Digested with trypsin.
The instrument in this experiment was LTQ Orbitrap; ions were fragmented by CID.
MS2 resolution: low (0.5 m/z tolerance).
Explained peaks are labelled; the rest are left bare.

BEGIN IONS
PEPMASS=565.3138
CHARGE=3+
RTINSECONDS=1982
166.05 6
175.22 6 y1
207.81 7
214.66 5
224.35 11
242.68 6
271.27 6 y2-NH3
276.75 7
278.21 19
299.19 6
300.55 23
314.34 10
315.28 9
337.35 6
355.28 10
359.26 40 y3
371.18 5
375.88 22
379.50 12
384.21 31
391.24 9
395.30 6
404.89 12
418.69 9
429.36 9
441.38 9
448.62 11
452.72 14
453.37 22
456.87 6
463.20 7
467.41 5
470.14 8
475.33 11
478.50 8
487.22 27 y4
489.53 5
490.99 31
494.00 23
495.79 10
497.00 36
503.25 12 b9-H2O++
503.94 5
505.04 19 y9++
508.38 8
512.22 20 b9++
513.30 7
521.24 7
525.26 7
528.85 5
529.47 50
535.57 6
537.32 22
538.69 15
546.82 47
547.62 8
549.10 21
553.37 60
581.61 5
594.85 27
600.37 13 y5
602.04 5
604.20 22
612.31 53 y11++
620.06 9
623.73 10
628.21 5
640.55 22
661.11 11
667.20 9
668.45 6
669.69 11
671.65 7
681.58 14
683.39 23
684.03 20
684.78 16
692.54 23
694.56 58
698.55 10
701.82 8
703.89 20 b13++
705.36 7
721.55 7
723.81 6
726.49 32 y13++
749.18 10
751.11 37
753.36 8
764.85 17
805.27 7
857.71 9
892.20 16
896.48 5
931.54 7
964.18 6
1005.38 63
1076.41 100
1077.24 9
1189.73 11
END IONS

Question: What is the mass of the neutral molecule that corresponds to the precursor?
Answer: Mass (neutral) 1692.920 Da, computed as (m/z − 1.00728) × 3.

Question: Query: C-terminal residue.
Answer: Arginine, R.

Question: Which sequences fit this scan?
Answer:
1. EILDTNHSLAIQALR (confidence 99%)

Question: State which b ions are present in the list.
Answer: b9 and b13.